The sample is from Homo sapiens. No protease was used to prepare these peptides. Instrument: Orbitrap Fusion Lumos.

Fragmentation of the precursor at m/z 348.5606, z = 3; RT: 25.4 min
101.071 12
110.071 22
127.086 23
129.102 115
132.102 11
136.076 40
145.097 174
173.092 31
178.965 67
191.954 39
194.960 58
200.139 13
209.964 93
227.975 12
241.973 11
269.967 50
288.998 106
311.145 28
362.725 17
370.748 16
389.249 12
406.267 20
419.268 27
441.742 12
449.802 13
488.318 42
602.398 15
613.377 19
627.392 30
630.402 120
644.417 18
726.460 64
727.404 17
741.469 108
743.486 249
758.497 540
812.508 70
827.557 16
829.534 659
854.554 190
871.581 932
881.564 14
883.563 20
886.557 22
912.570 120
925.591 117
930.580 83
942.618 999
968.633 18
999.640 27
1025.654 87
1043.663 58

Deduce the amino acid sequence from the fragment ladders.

The precursor sits at m/z 348.5606 with charge 3+, so the neutral mass is 1042.660 Da.

From the C-terminus, the y series, with water plus one proton (19.018) as its origin:
y1 132.102: +113.084 = L/I
y3 389.249: +257.147 = a gap (could be E + K, or R + T, in either order)
y4 488.318: +99.069 = V
y5 644.417: +156.099 = R
y6 743.486: +99.069 = V
y7 871.581: +128.095 = K
y8 942.618: +71.037 = A
Step from the final y ion to the whole peptide (MH+): 101.05 = T

b series (read from the N-terminus; start 1.007, a proton):
b2 173.092: +172.085 = a gap (could be A + T, in either order)
b? 912.570: +739.478 = a gap of unknown composition
Final b -> MH+ less water: 113.09 = L/I

Combined: TAKVRV[257.147 Da]L. These steps give only the mass of each gap. Each L may be isoleucine.

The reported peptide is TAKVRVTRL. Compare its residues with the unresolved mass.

257.147 = TR (calculated 257.149)
Peptide mass: 1042.661 Da (calculated).

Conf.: firm, 99%
Peak labels: y1 at 132.102 | a2 at 145.097 | b2 at 173.092 | AK internal at 200.139 | y3 at 389.249 | y4 at 488.318 | y5-17 at 627.392 | y5 at 644.417 | y6-17 at 726.460 | y6 at 743.486 | y7-17 at 854.554 | y7 at 871.581 | b8 at 912.570 | y8-17 at 925.591 | y8 at 942.618 | parent at 1043.663